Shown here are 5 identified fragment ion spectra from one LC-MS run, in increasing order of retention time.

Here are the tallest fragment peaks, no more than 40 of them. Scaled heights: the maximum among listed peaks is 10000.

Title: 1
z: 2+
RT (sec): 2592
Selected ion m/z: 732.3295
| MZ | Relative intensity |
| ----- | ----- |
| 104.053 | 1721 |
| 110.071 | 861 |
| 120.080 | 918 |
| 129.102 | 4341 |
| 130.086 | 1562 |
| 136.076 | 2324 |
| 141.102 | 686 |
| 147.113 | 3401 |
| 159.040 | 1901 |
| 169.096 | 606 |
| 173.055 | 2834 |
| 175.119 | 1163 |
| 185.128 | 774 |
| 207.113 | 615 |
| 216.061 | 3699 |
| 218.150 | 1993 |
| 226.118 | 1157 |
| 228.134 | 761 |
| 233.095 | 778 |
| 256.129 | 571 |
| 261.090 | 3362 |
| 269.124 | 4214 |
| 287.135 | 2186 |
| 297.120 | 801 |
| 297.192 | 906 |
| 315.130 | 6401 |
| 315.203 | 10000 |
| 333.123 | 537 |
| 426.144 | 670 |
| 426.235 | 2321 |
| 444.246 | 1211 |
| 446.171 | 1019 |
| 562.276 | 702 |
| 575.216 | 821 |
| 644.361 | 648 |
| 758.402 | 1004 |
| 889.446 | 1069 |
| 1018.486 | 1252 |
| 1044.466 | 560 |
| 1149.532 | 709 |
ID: [Carbamyl]-DGVMEMNSIEPAK (confident)
Modifications: carbamylation on the N-terminus | From protein: Solute carrier family 2, facilitated glucose transporter member 3 (SLC2A3, P11169) | Order not shown by the fragments: S8-I9
Explained peaks: imm M (104.053) | y1-H2O (129.102) | y1-NH3 (130.086) | int. PA-CO (141.102) | y1 (147.113) | b1 (159.040) | int. PA (169.096) | b2 (216.061) | y2 (218.150) | int. ME-CO (233.095) | int. ME (261.090) | a3 (287.135) | b3-H2O (297.120) | y3-H2O (297.192) | b3 (315.130) | y3 (315.203) | int. MNS (333.123) | y4-H2O (426.235) | y4 (444.246) | b4 (446.171) | b5 (575.216) | y6 (644.361) | y7 (758.402) | y8 (889.446) | y9 (1018.486) | y10 (1149.532)

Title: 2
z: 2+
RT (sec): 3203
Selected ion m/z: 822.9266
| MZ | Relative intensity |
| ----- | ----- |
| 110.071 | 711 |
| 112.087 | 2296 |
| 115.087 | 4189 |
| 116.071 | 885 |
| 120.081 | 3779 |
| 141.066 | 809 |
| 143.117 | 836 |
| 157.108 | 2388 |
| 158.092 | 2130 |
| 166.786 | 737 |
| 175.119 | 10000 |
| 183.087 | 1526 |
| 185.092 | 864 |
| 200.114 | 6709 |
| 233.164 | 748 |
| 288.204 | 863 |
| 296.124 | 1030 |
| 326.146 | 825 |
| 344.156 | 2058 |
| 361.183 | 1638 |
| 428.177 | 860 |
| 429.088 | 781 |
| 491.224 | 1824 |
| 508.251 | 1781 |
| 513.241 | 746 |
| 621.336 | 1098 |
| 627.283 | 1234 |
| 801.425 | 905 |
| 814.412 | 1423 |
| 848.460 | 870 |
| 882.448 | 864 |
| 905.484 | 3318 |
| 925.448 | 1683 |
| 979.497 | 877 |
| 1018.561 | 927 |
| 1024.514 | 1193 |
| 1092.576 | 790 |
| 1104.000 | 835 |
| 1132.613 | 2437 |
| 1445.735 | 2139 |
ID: [Carbamyl]-RPSENLGQVLFGER (confident)
Modifications: carbamylation on the N-terminus | From protein: Transmembrane 9 superfamily member 2 (TM9SF2, Q99805) | Order not shown by the fragments: P2-E4, G12-E13
Explained peaks: imm R-NH3 (112.087) | imm F (120.081) | y1-H2O (157.108) | y1-NH3 (158.092) | y1 (175.119) | int. PS (185.092) | b1 (200.114) | y3-NH3 (344.156) | y3 (361.183) | int. PSEN (428.177) | y4-NH3 (491.224) | y4 (508.251) | b4 (513.241) | y5 (621.336) | b5 (627.283) | prec-NH3++ (814.412) | y7 (848.460) | y8 (905.484) | b8 (925.448) | y9 (1018.561) | b9 (1024.514) | y10 (1132.613) | y13 (1445.735)

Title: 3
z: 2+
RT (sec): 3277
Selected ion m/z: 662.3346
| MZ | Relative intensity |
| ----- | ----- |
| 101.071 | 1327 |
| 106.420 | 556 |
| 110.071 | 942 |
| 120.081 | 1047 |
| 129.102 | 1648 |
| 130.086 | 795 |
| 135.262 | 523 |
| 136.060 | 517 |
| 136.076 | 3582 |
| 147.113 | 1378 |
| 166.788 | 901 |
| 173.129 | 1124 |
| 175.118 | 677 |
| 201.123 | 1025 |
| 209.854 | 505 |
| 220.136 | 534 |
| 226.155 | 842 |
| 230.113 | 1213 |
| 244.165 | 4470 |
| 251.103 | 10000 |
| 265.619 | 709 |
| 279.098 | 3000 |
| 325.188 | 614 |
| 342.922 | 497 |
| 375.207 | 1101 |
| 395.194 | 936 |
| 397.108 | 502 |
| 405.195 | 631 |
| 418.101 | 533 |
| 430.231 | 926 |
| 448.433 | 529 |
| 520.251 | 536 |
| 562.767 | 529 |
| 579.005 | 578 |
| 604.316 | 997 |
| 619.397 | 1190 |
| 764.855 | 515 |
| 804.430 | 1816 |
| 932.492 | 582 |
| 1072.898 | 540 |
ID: N[Deamidated]YIQSLTQMPK (confident)
Modifications: deamidation on N1 | From protein: Mitogen-activated protein kinase 14 (MAPK14, Q16539) | Order not shown by the fragments: N1-Y2, S5-L6, T7-Q8
Explained peaks: imm Q (101.071) | y1-H2O (129.102) | y1-NH3 (130.086) | imm Y (136.076) | y1 (147.113) | int. SL-CO (173.129) | int. SL (201.123) | y2-H2O (226.155) | int. TQ (230.113) | y2 (244.165) | a2 (251.103) | b2 (279.098) | y3 (375.207) | int. QSLT (430.231) | y5 (604.316) | y7 (804.430) | y8 (932.492)

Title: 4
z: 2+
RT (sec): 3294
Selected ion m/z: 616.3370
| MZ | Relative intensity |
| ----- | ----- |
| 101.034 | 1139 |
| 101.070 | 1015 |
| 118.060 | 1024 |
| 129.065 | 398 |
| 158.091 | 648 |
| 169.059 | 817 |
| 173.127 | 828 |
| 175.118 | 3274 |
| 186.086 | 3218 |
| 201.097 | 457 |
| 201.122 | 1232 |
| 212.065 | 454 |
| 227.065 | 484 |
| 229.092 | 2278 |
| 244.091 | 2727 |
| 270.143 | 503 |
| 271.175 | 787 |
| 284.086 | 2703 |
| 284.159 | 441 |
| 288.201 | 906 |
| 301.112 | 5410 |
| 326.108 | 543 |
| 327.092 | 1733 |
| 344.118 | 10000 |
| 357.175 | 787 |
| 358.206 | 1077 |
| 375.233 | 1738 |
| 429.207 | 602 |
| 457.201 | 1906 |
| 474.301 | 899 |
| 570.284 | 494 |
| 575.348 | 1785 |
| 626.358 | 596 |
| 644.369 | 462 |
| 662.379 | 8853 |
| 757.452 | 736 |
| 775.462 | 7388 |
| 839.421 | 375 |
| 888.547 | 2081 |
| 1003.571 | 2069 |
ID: [Carbamyl]-GQDLLSTVSIR (confident)
Modifications: carbamylation on the N-terminus | From protein: Platelet glycoprotein Ib alpha chain (GP1BA, P07359) | Order not shown by the fragments: none
Explained peaks: b1 (101.034) | imm Q (101.070) | y1-NH3 (158.091) | int. LS-CO (173.127) | y1 (175.118) | a2 (201.097) | int. LS (201.122) | b2-NH3 (212.065) | b2 (229.092) | int. QD (244.091) | y2-NH3 (271.175) | y2 (288.201) | b3-H2O (326.108) | b3-NH3 (327.092) | b3 (344.118) | int. QDL (357.175) | y3-NH3 (358.206) | y3 (375.233) | a4 (429.207) | b4 (457.201) | y4 (474.301) | b5 (570.284) | y5 (575.348) | y6-H2O (644.369) | y6 (662.379) | y7-H2O (757.452) | y7 (775.462) | b8-H2O (839.421) | y8 (888.547) | y9 (1003.571)

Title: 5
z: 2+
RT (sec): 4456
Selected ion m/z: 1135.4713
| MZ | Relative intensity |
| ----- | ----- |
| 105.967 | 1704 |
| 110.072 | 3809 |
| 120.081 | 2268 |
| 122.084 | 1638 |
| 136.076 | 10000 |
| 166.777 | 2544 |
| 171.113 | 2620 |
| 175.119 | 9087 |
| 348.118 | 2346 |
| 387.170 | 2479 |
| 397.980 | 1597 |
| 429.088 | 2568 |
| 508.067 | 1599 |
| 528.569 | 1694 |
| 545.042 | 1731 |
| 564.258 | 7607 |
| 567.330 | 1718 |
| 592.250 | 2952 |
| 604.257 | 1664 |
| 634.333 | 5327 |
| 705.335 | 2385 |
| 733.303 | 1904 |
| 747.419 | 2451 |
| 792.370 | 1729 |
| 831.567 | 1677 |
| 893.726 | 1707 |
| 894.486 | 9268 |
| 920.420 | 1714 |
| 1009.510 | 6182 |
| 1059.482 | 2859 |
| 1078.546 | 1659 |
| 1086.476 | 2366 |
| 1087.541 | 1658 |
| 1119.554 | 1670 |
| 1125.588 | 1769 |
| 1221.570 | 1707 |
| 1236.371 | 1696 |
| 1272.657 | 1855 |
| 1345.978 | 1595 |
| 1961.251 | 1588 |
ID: YSDESGNMDFDN[Deamidated]FISC[Carbamidomethyl]LVR (probable)
Modifications: deamidation on N12 and carbamidomethylation on C16 | From protein: Calpain small subunit 1 (CAPNS1, P04632) | Order not shown by the fragments: Y1-D11, S15-V18
Explained peaks: imm F (120.081) | imm Y (136.076) | y1 (175.119) | b3-H2O (348.118) | y5 (634.333) | y6 (747.419) | y7 (894.486) | y8 (1009.510)

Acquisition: The sample comes from Homo sapiens. Conditions of this sample: clinical group: histologically normal; time: adult; material: platelets; extract: basic reversed-phase peptide fractionation; method: basic reversed-phase fractionation, LTQ Orbitrap Velos; fraction: 23. The proteins were cleaved with trypsin. Tandem mass spectra were obtained by HCD.